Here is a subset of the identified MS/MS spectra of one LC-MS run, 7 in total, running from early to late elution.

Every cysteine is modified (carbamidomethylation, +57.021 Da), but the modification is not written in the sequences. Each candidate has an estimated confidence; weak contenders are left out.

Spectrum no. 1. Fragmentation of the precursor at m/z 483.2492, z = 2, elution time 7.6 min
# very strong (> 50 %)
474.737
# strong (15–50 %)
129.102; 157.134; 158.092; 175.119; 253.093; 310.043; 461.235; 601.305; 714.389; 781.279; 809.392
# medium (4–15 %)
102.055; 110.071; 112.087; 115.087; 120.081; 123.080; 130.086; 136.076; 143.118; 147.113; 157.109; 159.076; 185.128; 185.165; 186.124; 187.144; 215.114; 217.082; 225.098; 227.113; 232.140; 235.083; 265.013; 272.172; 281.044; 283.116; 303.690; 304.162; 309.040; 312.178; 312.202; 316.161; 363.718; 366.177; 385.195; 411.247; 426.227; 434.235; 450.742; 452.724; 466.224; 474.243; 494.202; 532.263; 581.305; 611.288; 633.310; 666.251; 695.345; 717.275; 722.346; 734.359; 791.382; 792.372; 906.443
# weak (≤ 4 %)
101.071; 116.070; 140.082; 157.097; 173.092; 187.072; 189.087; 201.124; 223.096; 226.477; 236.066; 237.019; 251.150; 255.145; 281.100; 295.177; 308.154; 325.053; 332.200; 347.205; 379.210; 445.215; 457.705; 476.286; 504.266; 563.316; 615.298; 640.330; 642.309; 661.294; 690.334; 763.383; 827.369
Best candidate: RNNFTTGR [0.99]
Modifications: none; Share of listed intensity explained: 37%; Backbone bonds with an ion: 7 of 7; Precursor neutral mass: 964.484 Da
Peak assignments:
- imm(R-NH3), 112.087
- imm(F), 120.081
- y(1)-H2O, 157.109
- y(1)-NH3, 158.092
- y(1), 175.119
- y(2)-NH3, 215.114
- y(2), 232.140
- b(5)-H2O 2+, 308.154
- y(3)-NH3, 316.161
- b(3), 385.195
- y(4), 434.235
- precursor-H2O 2+, 474.243
- precursor-NH3 2+, 474.737
- a(4), 504.266
- b(4), 532.263
- y(5), 581.305
- b(5)-H2O, 615.298
- b(5), 633.310
- y(6), 695.345
- b(6), 734.359
- a(7), 763.383
- b(7), 791.382
- y(7), 809.392

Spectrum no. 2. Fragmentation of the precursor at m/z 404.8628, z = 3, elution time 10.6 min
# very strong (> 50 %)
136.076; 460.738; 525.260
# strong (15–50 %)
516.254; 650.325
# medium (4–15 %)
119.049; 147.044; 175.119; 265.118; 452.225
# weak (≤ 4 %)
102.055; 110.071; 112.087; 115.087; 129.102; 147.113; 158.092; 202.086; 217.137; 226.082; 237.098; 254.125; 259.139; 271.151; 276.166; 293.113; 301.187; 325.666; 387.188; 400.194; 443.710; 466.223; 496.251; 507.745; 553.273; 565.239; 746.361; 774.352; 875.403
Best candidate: YENRPGGYTR [0.99]
Modifications: none; Share of listed intensity explained: 88%; Backbone bonds with an ion: 8 of 9; Precursor neutral mass: 1211.567 Da
Peak assignments:
- imm(E), 102.055
- imm(R-NH3), 112.087
- imm(Y), 136.076
- y(1)-NH3, 158.092
- y(1), 175.119
- y(2)-NH3, 259.139
- a(2), 265.118
- int NR, 271.151
- y(2), 276.166
- b(2), 293.113
- y(6) 2+, 325.666
- int ENR, 400.194
- y(8)-NH3 2+, 452.225
- y(8) 2+, 460.738
- y(4), 496.251
- y(9)-H2O 2+, 516.254
- y(9) 2+, 525.260
- y(5), 553.273
- y(6), 650.325
- a(7), 746.361
- b(7), 774.352

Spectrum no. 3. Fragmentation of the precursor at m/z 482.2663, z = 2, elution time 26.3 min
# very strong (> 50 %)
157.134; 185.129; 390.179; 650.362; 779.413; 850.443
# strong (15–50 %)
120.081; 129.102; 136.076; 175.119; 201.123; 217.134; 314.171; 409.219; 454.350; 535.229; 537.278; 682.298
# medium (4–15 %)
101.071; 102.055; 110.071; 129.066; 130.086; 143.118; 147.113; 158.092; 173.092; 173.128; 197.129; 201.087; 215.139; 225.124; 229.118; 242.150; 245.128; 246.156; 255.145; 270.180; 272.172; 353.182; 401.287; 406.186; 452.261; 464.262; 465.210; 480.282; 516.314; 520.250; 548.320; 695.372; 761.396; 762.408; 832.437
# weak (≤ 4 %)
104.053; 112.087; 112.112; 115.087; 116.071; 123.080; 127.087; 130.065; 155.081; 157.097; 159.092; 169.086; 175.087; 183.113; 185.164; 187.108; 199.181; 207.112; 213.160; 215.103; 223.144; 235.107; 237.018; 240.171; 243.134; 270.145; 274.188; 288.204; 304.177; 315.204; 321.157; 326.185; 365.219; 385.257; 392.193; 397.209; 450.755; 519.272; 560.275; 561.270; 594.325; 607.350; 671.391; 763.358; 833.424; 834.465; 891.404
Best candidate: LAELQYAR [0.99]
Modifications: none; Share of listed intensity explained: 49%; Backbone bonds with an ion: 7 of 7; Precursor neutral mass: 962.518 Da
Peak assignments:
- imm(Q), 101.071
- imm(E), 102.055
- imm(R-NH3), 112.087
- imm(Y), 136.076
- a(2), 157.134
- y(1)-NH3, 158.092
- int AE-CO, 173.092
- y(1), 175.119
- b(2), 185.129
- int AE, 201.087
- int YA-CO, 207.112
- int EL-CO, 215.139
- int EL-H2O, 225.124
- int YA, 235.107
- int LQ, 242.150
- int EL, 243.134
- y(2), 246.156
- b(3), 314.171
- y(3)-NH3, 392.193
- y(3), 409.219
- y(4)-H2O, 519.272
- y(4)-NH3, 520.250
- y(4), 537.278
- y(5), 650.362
- y(6)-H2O, 761.396
- y(7)-H2O, 832.437
- y(7)-NH3, 833.424
- y(7), 850.443

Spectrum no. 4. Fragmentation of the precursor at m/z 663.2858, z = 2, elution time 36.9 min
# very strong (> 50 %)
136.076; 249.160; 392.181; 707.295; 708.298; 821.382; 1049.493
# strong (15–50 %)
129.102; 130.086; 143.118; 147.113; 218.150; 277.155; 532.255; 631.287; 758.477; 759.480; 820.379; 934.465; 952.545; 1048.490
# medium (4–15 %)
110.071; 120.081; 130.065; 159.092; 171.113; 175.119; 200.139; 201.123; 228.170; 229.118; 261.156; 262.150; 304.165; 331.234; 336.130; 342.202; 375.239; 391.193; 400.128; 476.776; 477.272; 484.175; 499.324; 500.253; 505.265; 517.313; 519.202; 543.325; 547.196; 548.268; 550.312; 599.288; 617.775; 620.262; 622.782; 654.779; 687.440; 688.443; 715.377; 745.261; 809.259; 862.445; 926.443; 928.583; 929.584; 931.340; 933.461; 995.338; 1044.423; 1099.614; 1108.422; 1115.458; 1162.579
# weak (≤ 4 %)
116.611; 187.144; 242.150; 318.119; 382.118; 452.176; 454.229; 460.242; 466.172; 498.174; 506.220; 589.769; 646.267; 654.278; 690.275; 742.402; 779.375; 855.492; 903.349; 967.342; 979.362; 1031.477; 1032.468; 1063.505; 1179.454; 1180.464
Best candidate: M[+15.9949]DHFM[+15.9949]DWLAK [0.99]
Modifications: oxidation on M1 and oxidation on M5; Share of listed intensity explained: 28%; Backbone bonds with an ion: 8 of 9; Precursor neutral mass: 1324.557 Da
Peak assignments:
- imm(H), 110.071
- imm(F), 120.081
- y(1)-H2O, 129.102
- y(1)-NH3, 130.086
- y(1), 147.113
- imm(W), 159.092
- y(2)-H2O, 200.139
- y(2)-NH3, 201.123
- y(2), 218.150
- y(3), 331.234
- b(3)-CH4SO, 336.130
- b(3)-H2O, 382.118
- b(3), 400.128
- b(7) 2+, 498.174
- y(8)-CH4SO 2+, 500.253
- y(4), 517.313
- a(4), 519.202
- y(8) 2+, 532.255
- b(4), 547.196
- y(9) 2+, 589.769
- precursor-CH4SO 2+, 631.287
- precursor-H2O 2+, 654.278
- y(6)-CH4SO, 715.377
- b(6)-CH4SO, 745.261
- y(6), 779.375
- b(6), 809.259
- y(7)-CH4SO, 862.445
- y(7), 926.443
- b(7)-CH4SO, 931.340
- a(7), 967.342
- b(7), 995.338
- b(8)-CH4SO, 1044.423
- y(8), 1063.505
- b(8), 1108.422
- b(9)-CH4SO, 1115.458
- b(9), 1179.454
- b(9) M+1, 1180.464
Another precursor seems to contribute: YLDLISNDESR/2 at m/z 662.82, with y(1) 175.119, y(2) 262.150, b(2) 277.155, y(3) 391.193, b(3) 392.181, b(4) 505.265, y(4) 506.220, y(5) 620.262, y(6) 707.295, y(7) 820.379, y(8) 933.461, y(9) 1048.490

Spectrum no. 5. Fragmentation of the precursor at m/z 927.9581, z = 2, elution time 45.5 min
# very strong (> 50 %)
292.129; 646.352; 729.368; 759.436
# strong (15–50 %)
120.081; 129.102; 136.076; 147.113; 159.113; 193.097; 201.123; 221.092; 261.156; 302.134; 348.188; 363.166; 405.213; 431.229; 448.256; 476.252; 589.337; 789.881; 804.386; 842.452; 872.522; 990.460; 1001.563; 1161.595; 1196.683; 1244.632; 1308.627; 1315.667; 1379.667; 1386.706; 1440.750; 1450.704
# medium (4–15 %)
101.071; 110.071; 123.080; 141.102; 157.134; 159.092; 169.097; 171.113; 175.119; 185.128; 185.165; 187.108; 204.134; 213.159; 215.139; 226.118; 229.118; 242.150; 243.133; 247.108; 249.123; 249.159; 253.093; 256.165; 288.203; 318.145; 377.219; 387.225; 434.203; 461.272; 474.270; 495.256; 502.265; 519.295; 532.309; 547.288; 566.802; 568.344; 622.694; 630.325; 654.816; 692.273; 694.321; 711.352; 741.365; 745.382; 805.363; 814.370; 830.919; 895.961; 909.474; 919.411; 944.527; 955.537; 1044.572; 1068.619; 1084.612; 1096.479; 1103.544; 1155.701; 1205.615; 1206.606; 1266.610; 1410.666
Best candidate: GYALAAM[+15.9949]CEILGGALSGGK [0.99]
Modifications: oxidation on M7; Share of listed intensity explained: 57%; Backbone bonds with an ion: 16 of 18; Precursor neutral mass: 1853.902 Da
Peak assignments:
- y(1)-H2O, 129.102
- imm(Y), 136.076
- y(1), 147.113
- int AL-CO, 157.134
- int LG, 171.113
- int AL, 185.128
- y(2)-NH3, 187.108
- a(2), 193.097
- int LS, 201.123
- y(2), 204.134
- int EI-CO, 215.139
- b(2), 221.092
- int GAL, 242.150
- int EI, 243.133
- int ALA, 256.165
- y(3), 261.156
- b(3), 292.129
- y(4), 348.188
- a(4), 377.219
- b(4), 405.213
- a(5), 448.256
- y(5), 461.272
- b(5), 476.252
- a(6), 519.295
- y(6), 532.309
- b(6), 547.288
- b(7)-CH4SO, 630.325
- y(8), 646.352
- y(13) 2+, 654.816
- b(7), 694.321
- y(9), 759.436
- y(10), 872.522
- precursor-CH4SO 2+, 895.961
- y(11), 1001.563
- b(10), 1096.479
- y(12), 1161.595
- y(13)-CH4SO, 1244.632
- y(13), 1308.627
- y(14)-CH4SO, 1315.667
- y(14), 1379.667
- y(15)-CH4SO, 1386.706
- y(15), 1450.704

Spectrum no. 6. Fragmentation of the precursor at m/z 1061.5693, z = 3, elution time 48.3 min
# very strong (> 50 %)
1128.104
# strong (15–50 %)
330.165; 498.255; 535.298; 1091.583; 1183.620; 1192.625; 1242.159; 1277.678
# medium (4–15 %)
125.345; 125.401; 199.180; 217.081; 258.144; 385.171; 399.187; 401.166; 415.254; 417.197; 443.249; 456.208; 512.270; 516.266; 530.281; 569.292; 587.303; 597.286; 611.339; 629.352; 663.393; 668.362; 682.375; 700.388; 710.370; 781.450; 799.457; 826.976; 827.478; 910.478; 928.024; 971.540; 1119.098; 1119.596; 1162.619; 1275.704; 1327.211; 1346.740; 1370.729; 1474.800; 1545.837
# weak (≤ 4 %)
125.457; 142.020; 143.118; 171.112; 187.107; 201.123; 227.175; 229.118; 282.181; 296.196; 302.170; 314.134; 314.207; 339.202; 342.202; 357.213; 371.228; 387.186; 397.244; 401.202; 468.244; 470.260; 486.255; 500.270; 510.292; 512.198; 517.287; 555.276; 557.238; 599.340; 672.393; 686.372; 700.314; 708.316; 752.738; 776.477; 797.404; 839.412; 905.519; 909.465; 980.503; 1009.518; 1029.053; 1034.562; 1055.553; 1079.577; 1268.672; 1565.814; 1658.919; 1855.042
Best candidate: TDLISVAVEPTDSPVIAQALAGEEIKPGPHK [0.99]
Modifications: none; Share of listed intensity explained: 79%; Backbone bonds with an ion: 24 of 30; Precursor neutral mass: 3181.686 Da
Peak assignments:
- int VA-CO, 143.118
- int VA, 171.112
- int SV, 187.107
- int LI-CO, 199.180
- int IS, 201.123
- b(2), 217.081
- int LI, 227.175
- int DL, 229.118
- int SVA, 258.144
- int LIS-H2O, 296.196
- a(3), 302.170
- int PTD, 314.134
- int LIS, 314.207
- b(3), 330.165
- int DLI, 342.202
- int SVAV, 357.213
- int EIK, 371.228
- int SPVI, 397.244
- int DSPV, 399.187
- int PTDS, 401.166
- a(4), 415.254
- b(4), 443.249
- int EEIK, 500.270
- b(5)-H2O, 512.270
- b(5), 530.281
- y(5), 535.298
- int PTDSPV, 597.286
- b(6)-H2O, 611.339
- b(6), 629.352
- y(6), 663.393
- a(7), 672.393
- b(7)-H2O, 682.375
- b(7), 700.388
- y(7), 776.477
- b(8)-H2O, 781.450
- b(8), 799.457
- y(8), 905.519
- b(9)-H2O, 910.478
- y(18) 2+, 928.024
- y(19) 2+, 971.540
- y(20) 2+, 1029.053
- y(9), 1034.562
- y(21) 2+, 1079.577
- y(10), 1091.583
- y(22)-H2O 2+, 1119.098
- y(22)-NH3 2+, 1119.596
- y(22) 2+, 1128.104
- y(11), 1162.619
- y(23)-H2O 2+, 1183.620
- y(23) 2+, 1192.625
- y(24) 2+, 1242.159
- y(25)-H2O 2+, 1268.672
- y(12), 1275.704
- y(25) 2+, 1277.678
- y(26) 2+, 1327.211
- y(13), 1346.740
- y(27) 2+, 1370.729
- y(14), 1474.800
- y(15), 1545.837
- y(16), 1658.919
- y(18), 1855.042

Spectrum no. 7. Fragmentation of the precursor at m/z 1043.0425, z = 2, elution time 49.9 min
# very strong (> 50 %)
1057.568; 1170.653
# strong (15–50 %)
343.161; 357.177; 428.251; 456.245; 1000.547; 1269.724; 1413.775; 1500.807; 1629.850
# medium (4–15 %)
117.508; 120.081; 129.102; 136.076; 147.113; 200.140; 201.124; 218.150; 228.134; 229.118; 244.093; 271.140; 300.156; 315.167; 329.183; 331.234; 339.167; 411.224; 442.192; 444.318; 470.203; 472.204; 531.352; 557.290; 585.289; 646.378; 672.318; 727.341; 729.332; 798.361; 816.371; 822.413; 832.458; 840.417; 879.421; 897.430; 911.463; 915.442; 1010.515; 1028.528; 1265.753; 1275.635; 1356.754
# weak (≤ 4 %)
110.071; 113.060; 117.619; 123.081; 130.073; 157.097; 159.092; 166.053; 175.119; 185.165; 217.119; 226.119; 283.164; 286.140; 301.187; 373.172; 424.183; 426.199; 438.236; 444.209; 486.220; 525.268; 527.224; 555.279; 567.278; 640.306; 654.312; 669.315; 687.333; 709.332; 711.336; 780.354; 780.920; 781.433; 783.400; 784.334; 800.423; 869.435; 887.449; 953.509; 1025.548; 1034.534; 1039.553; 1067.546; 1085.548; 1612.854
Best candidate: LDAGVESGSVIGPAWDSLLAK [0.99]
Modifications: none; Share of listed intensity explained: 77%; Backbone bonds with an ion: 18 of 20; Precursor neutral mass: 2084.070 Da
Peak assignments:
- y(1)-H2O, 129.102
- y(1), 147.113
- int GV, 157.097
- imm(W), 159.092
- y(2)-H2O, 200.140
- a(2), 201.124
- y(2), 218.150
- int GPA, 226.119
- int AGV, 228.134
- b(2), 229.118
- int DAG, 244.093
- int GVE, 286.140
- b(3), 300.156
- a(4), 329.183
- y(3), 331.234
- b(4)-H2O, 339.167
- int DAGV, 343.161
- b(4), 357.177
- int GVES, 373.172
- a(5), 428.251
- b(5)-H2O, 438.236
- y(4), 444.318
- b(5), 456.245
- int PAWD, 470.203
- y(5), 531.352
- a(6), 557.290
- b(6)-H2O, 567.278
- b(6), 585.289
- y(6), 646.378
- b(7)-H2O, 654.312
- b(7), 672.318
- b(8)-H2O, 711.336
- b(9)-H2O, 798.361
- b(9), 816.371
- y(7), 832.458
- a(10), 887.449
- b(10)-H2O, 897.430
- b(10), 915.442
- y(9), 1000.547
- b(11)-H2O, 1010.515
- b(11), 1028.528
- precursor-NH3 2+, 1034.534
- y(10)-H2O, 1039.553
- y(10), 1057.568
- b(12)-H2O, 1067.546
- b(12), 1085.548
- y(11), 1170.653
- y(12), 1269.724
- y(13), 1356.754
- y(14), 1413.775
- y(15), 1500.807
- y(16), 1629.850

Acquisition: The protease here was trypsin. Acquisition: HCD on Orbitrap Exploris 480.